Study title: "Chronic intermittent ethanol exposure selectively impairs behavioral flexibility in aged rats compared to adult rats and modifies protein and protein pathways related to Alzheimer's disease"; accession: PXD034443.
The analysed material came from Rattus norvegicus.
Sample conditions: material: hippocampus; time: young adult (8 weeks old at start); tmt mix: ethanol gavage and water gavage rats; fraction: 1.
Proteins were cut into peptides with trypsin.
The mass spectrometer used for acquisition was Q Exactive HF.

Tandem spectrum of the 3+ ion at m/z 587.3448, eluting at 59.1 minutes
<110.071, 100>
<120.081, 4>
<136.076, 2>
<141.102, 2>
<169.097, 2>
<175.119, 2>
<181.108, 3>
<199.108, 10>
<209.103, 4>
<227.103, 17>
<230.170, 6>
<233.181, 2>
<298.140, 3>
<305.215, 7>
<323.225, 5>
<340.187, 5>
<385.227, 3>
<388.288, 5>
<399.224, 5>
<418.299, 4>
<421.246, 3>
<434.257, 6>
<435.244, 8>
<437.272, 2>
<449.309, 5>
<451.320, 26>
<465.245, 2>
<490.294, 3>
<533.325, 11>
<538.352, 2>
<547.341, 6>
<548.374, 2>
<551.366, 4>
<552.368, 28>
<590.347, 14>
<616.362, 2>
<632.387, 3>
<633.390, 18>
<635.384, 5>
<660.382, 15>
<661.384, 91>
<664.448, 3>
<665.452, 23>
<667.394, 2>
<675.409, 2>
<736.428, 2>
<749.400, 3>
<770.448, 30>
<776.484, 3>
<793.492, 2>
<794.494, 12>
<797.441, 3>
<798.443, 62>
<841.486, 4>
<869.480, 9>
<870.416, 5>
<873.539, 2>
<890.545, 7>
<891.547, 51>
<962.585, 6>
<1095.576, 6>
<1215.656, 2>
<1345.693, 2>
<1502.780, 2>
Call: (tmtpro)-LDGAHAPELTK(tmtpro), confident, 99%
Modified residues: a TMTpro tag on the N-terminus and a TMTpro tag on K11 | Precursor error: +0.0 ppm | Intensity explained: 82% | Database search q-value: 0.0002 | From protein: Glutaredoxin-3 (Glrx3, Q9JLZ1)
Peak identities:
m/z 451.320: y(1)
m/z 552.368: y(2)
m/z 665.452: y(3)
m/z 794.494: y(4)
m/z 891.547: y(5)
m/z 962.585: y(6)
m/z 418.299: b(1)
m/z 533.325: b(2)
m/z 590.347: b(3)
m/z 661.384: b(4)
m/z 798.443: b(5)
m/z 869.480: b(6)
m/z 435.244: b(6)^2
m/z 1095.576: b(8)
m/z 776.484: y(4)-18
m/z 873.539: y(5)-18
m/z 437.272: y(5)-18^2
m/z 633.390: a(4)
m/z 770.448: a(5)
m/z 841.486: a(6)
m/z 141.102: int AP-28
m/z 169.097: int AP
m/z 181.108: int AH-28
m/z 199.108: int PE-28
m/z 209.103: int AH
m/z 227.103: int PE
m/z 298.140: int APE
m/z 340.187: int PEL
m/z 110.071: imm(H)
m/z 305.215: whole tag